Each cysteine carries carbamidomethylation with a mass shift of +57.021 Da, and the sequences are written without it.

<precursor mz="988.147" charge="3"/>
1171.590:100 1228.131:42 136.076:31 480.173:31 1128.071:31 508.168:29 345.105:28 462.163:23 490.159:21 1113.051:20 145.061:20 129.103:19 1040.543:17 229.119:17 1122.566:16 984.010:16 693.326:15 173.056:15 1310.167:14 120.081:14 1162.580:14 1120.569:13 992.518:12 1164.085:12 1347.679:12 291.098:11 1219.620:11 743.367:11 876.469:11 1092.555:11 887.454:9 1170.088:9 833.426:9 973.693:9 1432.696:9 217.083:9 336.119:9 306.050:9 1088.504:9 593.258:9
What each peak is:
mz,ion
1171.590,y21++
1228.131,y22++
136.076,Imm-Y
480.173,a5
1128.071,y20++
508.168,b5
345.105,b4
490.159,b5-H2O
145.061,a2
229.119,y2-H2O
984.010,y17-NH3++
693.326,b13++
173.056,b2
1162.580,y21-H2O++
992.518,y17++
1347.679,y12
1219.620,y22-NH3++
1092.555,y19++
833.426,y7
217.083,TD internal
336.119,N(deam)GY internal
Suggested sequence: DGN(deam)GYISAAELRHVMTNLGEKLTDEEV
Estimated confidence: 0.85
Next best: another sequence or form (prob. 0.15)
Modifications: deamidation on N3; Matched intensity: 66%; Measured neutral mass: 2961.419 Da; Residues whose order the peaks leave open: D1-G2, N3-G4, A9-E10, L11-H13, V14-M15, T16-E20, K21-V27

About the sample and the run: Cleaved with Asp-N. Peptides were fragmented with HCD and the spectra were recorded on Orbitrap Exploris 480.